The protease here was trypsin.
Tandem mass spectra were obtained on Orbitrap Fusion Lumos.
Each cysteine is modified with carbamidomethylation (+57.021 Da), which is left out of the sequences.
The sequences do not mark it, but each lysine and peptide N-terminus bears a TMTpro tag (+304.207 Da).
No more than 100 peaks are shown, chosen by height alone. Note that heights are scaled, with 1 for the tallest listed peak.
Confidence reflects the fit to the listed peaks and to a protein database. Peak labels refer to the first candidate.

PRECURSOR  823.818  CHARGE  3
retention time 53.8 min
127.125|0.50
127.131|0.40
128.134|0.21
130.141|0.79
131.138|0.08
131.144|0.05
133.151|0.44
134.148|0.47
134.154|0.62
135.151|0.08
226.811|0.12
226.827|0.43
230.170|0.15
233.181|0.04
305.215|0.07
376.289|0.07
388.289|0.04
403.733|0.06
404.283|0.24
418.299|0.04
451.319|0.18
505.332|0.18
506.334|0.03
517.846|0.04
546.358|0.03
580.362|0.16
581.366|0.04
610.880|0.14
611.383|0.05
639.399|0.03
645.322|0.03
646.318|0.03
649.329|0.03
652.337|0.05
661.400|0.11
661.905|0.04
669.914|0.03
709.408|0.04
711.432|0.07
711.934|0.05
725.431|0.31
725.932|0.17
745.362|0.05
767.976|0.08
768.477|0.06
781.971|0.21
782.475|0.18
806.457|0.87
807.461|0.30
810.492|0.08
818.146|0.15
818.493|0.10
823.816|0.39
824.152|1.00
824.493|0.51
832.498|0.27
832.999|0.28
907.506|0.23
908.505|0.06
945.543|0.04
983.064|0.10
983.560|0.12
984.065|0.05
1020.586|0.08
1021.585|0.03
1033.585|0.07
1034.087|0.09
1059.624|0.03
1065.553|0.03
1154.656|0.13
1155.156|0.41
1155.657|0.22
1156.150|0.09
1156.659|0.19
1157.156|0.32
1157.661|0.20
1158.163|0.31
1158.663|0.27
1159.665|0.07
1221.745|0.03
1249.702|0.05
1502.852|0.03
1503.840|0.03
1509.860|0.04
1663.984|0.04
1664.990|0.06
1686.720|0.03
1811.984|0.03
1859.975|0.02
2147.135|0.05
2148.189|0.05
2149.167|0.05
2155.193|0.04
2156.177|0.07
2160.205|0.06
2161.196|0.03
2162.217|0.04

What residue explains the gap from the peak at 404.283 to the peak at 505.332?
The distance between the peaks is 101.049, which fits the residue mass of threonine (T), 101.048.

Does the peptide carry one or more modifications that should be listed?
None to report.

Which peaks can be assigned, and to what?
mz,ion
127.125,reporter
127.131,reporter
128.134,reporter
130.141,reporter
131.138,reporter
131.144,reporter
133.151,reporter
134.148,reporter
134.154,reporter
135.151,reporter
305.215,whole tag
376.289,a1
403.733,y4^2+
404.283,b1
451.319,y1
505.332,b2
506.334,b2 isotope
517.846,b4^2+
546.358,b5^2+
580.362,y2
581.366,y2 isotope
610.880,b6^2+
611.383,b6^2+ isotope
661.400,b7^2+
661.905,b7^2+ isotope
709.408,y3
725.431,b8^2+
725.932,b8^2+ isotope
781.971,b9^2+
782.475,b9^2+ isotope
806.457,y4
807.461,y4 isotope
818.146,parent-17^3+
823.816,parent^3+
824.152,parent^3+ isotope
824.493,parent^3+ 2nd isotope
832.498,b10^2+
832.999,b10^2+ isotope
907.506,y5
908.505,y5 isotope
945.543,b12^2+
983.064,y12^2+
983.560,y12^2+ isotope
984.065,y12^2+ 2nd isotope
1020.586,y6
1021.585,y6 isotope
1033.585,y13^2+
1034.087,y13^2+ isotope
1249.702,y8
1663.984,b10
1664.990,b10 isotope

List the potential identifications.
VTPKGETQLTPEEK
Conf.: 99%